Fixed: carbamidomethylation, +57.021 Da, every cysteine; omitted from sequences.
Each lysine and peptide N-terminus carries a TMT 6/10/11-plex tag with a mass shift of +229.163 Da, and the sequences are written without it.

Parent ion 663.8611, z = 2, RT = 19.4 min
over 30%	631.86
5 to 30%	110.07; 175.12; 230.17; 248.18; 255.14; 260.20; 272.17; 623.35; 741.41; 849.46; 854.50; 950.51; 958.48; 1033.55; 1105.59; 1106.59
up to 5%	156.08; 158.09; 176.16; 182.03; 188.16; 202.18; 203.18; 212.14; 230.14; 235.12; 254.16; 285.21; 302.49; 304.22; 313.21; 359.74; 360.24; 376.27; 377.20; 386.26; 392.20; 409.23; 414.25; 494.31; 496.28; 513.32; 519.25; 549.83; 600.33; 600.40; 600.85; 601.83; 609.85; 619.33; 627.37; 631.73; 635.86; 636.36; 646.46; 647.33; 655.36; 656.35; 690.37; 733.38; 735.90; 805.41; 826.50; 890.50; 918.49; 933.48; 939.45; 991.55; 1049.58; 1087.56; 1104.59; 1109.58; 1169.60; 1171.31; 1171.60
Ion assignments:
- prec-CH4SO++, 631.86
- intact tag, 230.17
- y7, 849.46
- y2, 272.17
- b6-CH4SO, 854.50
- b5-CH4SO, 741.41
- y2-NH3, 255.14
- H immonium, 110.07
- y1, 175.12
- y8, 950.51
- b5, 805.41
- b4-CH4SO, 627.37
- y8-NH3, 933.48
- b2-CH4SO, 414.25
- b7-CH4SO, 991.55
- y5, 636.36
- y3, 409.23
- b3-CH4SO, 513.32
- y3-NH3, 392.20
- prec-NH3++, 655.36
- y5-NH3, 619.33
- y2-H2O, 254.16
- b6, 918.49
- b1, 377.20
- a6, 890.50
- y1-NH3, 158.09
- y6-NH3, 733.38
Leading candidate: M[+15.9949]TVNNLHPR 0.99
PTMs: oxidation on M1; Molecular formula: C53[13C]4H96N17[15N]O16S; Intensity explained: 61%; Bond coverage: 7 of 8; Observed mass: 1325.708 Da

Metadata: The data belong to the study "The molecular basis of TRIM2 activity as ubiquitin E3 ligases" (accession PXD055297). The study's record names Homo sapiens and Mus musculus. Sample details: method: TMT isobaric labelling, high pH reversed-phase fractionation, nanoLC-MS/MS DDA; fraction: fraction 11. Digestion enzyme: trypsin. MS2 fragmentation method: HCD.